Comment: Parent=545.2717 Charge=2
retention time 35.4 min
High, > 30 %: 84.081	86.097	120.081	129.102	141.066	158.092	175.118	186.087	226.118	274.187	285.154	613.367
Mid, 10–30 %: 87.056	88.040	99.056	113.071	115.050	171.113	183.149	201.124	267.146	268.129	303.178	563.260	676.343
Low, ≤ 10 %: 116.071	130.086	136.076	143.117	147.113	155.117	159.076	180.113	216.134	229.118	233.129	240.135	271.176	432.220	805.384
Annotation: y1 +R = 175.118, y2 +Q = 303.178, y3 +E = 432.220, y4 +M = 563.260, y5 +L = 676.343, y6 +E = 805.384, b2 +NA = 186.087, b3 +V = 285.154, b3-H2O = 267.146, b3-NH3 = 268.129, a1 = 87.056, a2 = 158.092, AV-CO internal = 143.117, AV internal = 171.113, VE-CO internal = 201.124, VE internal = 229.118, imm(L/I) = 86.097
Candidate: NAVELMEQR (0.99)
Modifications: none; Chemical formula: C44H76N14O16S; Monoisotopic mass: 1088.5284 Da; Error: +0.4 ppm; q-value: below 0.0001; Protein: Toxic anion resistance family protein (BG04_5162, A0A0B6AME6); Order taken from the database: N1-A2

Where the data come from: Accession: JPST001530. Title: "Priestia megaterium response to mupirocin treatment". The origin of the sample is Priestia megaterium NBRC 15308 = ATCC 14581. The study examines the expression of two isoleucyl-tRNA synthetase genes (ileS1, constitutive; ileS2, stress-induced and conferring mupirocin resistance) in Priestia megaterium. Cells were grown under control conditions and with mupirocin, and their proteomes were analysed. The sample: strain: NBRC 15308 (ATCC 14581). Protease: trypsin. What were the spectra measured on? Q Exactive.